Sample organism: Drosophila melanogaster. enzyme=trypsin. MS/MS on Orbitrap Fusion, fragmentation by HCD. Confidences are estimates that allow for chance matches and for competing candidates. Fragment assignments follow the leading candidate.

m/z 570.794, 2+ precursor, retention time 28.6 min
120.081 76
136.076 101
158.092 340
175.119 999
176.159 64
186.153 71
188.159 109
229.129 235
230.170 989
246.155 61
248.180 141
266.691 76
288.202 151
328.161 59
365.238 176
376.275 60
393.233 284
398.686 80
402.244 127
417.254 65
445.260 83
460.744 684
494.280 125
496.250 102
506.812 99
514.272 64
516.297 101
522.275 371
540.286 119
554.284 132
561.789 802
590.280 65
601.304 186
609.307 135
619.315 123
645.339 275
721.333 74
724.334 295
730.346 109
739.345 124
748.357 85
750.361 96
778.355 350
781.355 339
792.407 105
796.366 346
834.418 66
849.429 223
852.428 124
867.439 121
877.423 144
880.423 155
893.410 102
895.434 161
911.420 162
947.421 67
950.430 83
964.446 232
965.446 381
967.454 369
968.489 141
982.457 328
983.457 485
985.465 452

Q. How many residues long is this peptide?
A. 8 amino acid residues.

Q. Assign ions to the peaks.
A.
175.12 y1 +R
496.25 y4 +FSS
445.26 b2 +[+229.1629]-SQ
516.30 b3 +A
645.34 b4 +E
792.41 b5 +F
158.09 y1-NH3
561.79 precursor-H2O++
120.08 imm. F
230.17 intact tag

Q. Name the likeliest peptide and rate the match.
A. [+229.1629]-SQAEFSSR
Confidence: 98%

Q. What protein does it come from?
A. E3 ubiquitin-protein ligase UBR1 (Ubr1, Q9VX91), residues 1407 to 1414.

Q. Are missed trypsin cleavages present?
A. None.

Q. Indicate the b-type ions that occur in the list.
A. b2, b3, b4 and b5.